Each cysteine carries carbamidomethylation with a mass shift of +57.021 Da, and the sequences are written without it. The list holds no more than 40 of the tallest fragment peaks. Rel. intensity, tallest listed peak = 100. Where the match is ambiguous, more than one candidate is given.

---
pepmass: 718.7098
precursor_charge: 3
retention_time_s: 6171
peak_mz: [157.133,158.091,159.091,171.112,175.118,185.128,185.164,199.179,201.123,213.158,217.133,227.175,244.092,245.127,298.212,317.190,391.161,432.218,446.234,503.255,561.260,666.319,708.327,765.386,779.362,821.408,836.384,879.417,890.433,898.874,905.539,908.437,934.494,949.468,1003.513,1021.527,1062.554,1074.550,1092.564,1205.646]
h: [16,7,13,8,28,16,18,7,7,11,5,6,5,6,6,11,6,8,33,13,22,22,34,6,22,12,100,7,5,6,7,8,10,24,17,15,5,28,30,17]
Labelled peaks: 175.12 is y1; 317.19 is y3; 446.23 is y4; 561.26 is y5; 708.33 is y6; 779.36 is y7; 836.38 is y8; 949.47 is y9; 1062.55 is y10; 879.42 is y17++; 185.13 is b2; 298.21 is b3; 821.41 is b8; 934.49 is b9; 1021.53 is b10; 1092.56 is b11; 1205.65 is b12; 158.09 is y1-NH3; 1003.51 is b10-H2O; 1074.55 is b11-H2O; 157.13 is a2; 171.11 is LG internal; 185.16 is IV-CO internal; 199.18 is LI-CO internal; 201.12 is LS internal; 213.16 is IV internal; 227.18 is LI internal; 391.16 is GAFD internal
Best candidate: ALIVDGHDLSALLGAFDEAAR, 0.99
PTMs: none
Theoretical neutral mass: 2153.1117 Da
Mass error: -1.9 ppm
Matched intensity: 83%
Bonds covered: 15 of 20
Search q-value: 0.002
Species: Nitrospira moscoviensis
Observed mass: 2153.108 Da
Cleavage: one end was not made by the enzyme
Residues the ladder does not order: A1-L2, D5-D8

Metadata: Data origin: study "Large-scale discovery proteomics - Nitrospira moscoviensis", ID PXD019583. The sample is from Nitrospira moscoviensis. Peptides were produced with trypsin as the protease. Data were collected on Q Exactive.